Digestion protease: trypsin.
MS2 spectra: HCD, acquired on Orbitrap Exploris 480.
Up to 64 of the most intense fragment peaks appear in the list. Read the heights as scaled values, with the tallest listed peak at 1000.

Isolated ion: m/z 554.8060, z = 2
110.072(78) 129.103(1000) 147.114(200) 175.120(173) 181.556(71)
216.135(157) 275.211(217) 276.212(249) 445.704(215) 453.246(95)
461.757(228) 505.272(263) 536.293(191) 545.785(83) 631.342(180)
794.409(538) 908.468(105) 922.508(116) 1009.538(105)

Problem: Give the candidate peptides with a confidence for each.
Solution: VSKYEQAGVK
Match confidence: 0.99

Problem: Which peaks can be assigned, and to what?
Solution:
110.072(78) [n/a] 129.103(1000) [y1-H2O] 147.114(200) [y1] 175.120(173) [n/a] 181.556(71) [n/a]
216.135(157) [int(SK)] 275.211(217) [n/a] 276.212(249) [n/a] 445.704(215) [n/a] 453.246(95) [y8-NH3++]
461.757(228) [y8++] 505.272(263) [y9++] 536.293(191) [n/a] 545.785(83) [n/a] 631.342(180) [y6]
794.409(538) [y7] 908.468(105) [n/a] 922.508(116) [y8] 1009.538(105) [y9]

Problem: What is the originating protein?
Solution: Endonuclease, Uma2 (Restriction endonuclease fold) (DEACI_0237, A0A8S0WVI2), residues 130 to 139.

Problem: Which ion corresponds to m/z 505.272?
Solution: Assignment for m/z 505.272: y9++, i.e. the last 9 residues (SKYEQAGVK), charge 2+.